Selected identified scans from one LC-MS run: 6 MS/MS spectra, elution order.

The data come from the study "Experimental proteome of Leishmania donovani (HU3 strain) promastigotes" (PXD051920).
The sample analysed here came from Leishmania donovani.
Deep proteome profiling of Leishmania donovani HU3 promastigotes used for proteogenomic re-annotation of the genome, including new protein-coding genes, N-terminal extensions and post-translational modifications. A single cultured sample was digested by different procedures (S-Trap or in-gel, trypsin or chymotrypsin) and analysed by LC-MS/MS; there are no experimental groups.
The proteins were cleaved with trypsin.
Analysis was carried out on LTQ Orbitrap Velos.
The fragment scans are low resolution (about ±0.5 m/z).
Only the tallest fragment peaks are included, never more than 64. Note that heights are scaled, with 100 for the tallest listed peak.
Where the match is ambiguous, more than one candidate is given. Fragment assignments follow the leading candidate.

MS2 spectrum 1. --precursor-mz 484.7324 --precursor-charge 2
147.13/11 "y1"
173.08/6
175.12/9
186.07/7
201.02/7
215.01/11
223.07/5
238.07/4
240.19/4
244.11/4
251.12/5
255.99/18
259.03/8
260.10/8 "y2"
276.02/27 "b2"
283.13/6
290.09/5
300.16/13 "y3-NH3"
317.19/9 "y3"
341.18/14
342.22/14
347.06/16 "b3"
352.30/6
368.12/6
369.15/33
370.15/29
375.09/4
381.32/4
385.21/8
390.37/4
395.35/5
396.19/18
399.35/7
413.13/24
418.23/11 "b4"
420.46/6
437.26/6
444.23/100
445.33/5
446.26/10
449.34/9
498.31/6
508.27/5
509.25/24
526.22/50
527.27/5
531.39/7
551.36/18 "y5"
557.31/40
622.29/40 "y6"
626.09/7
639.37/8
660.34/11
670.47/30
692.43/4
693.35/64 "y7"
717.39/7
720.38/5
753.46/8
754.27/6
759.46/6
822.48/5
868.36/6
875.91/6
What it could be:
1. DC(+57.02)AAAYGIK (confidence 0.99)
Chemical formula: C41H65N11O14S | Backbone bonds with an ion: 6 of 8

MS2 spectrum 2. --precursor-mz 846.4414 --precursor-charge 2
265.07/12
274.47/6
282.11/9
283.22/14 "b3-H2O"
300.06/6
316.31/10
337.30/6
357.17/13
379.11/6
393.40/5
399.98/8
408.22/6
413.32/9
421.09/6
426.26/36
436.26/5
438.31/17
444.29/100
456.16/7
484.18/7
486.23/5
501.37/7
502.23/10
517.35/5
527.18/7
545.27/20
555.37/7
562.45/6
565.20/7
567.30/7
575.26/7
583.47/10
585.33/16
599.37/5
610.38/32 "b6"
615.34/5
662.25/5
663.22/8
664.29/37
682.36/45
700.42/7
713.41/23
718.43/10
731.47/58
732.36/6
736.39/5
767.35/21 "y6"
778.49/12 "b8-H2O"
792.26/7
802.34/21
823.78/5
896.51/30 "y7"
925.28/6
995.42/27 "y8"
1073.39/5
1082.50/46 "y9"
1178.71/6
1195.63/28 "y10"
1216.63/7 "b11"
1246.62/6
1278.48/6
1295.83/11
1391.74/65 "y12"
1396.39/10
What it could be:
1. DGKPVISVEYQNQSK (confidence 0.99)
Chemical formula: C73H118N20O26 | Backbone bonds with an ion: 7 of 14 | Species: Leishmania donovani

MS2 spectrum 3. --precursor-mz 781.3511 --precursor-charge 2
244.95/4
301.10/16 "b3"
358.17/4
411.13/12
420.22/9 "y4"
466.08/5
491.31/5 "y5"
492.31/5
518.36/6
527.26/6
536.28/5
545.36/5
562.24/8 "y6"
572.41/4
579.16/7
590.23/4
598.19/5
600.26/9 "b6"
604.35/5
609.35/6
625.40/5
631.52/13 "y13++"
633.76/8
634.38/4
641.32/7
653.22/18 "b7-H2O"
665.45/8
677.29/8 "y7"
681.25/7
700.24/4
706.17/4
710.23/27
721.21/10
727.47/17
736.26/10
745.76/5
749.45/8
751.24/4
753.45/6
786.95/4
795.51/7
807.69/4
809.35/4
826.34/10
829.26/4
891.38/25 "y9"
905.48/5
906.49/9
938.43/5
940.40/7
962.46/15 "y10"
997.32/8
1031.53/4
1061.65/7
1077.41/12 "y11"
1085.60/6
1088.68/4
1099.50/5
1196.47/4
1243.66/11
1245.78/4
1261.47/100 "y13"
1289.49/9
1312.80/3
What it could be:
1. NGEPSDADVDAAMAAK (confidence 0.99)
Chemical formula: C62H100N18O27S | Backbone bonds with an ion: 8 of 15

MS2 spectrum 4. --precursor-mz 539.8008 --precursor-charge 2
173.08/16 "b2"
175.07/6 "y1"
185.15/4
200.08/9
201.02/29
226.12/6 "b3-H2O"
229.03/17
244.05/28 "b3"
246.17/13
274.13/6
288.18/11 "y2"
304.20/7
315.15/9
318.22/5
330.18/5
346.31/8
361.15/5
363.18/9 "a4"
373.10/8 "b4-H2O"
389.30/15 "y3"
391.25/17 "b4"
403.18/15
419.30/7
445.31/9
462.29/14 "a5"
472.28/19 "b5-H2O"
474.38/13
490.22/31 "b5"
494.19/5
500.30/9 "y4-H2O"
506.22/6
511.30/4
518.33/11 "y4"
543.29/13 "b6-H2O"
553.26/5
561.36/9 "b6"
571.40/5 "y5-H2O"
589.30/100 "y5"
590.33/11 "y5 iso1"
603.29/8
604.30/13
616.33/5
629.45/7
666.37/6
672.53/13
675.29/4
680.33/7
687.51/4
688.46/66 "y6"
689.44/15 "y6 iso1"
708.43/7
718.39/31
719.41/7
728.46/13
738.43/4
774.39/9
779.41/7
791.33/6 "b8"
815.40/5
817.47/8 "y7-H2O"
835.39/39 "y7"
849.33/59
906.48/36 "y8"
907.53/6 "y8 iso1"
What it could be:
1. TAAFVAETLR (confidence 0.99)
Chemical formula: C48H79N13O15 | Backbone bonds with an ion: 8 of 9

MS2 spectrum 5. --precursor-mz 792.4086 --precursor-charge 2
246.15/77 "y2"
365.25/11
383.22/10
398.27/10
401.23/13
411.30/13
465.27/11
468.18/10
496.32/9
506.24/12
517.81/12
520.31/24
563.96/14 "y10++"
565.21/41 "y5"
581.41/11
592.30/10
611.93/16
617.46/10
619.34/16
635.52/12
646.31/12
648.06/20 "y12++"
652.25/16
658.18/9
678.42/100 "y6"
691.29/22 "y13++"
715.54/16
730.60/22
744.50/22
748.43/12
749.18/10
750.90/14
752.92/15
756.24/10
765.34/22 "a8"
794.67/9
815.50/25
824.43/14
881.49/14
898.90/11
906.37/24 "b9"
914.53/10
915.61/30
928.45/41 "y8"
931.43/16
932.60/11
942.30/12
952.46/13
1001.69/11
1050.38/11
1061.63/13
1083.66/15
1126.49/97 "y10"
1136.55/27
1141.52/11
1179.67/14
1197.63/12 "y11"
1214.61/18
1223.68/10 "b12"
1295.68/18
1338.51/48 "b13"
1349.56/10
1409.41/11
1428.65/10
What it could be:
1. AMSPAPTHILGFDAR (confidence 0.98)
Chemical formula: C70H110N20O20S | Backbone bonds with an ion: 9 of 14

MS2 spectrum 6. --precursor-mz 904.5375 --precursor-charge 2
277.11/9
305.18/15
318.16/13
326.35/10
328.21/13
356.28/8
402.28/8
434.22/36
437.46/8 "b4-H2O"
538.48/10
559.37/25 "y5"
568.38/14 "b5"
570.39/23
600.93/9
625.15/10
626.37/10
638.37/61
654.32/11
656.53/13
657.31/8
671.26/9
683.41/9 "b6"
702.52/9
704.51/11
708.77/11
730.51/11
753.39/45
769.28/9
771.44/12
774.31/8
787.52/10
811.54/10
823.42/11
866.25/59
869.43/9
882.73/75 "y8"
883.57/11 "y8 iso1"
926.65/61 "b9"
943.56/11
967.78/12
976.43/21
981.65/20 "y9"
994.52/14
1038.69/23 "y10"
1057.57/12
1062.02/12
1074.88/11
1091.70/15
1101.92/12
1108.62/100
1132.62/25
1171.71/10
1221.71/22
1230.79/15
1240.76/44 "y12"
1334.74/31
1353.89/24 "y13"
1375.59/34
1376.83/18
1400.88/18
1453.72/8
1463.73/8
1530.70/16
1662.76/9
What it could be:
1. EVLLLDSGVPLILAAER (confidence 0.90)
Chemical formula: C82H142N20O25 | Backbone bonds with an ion: 7 of 16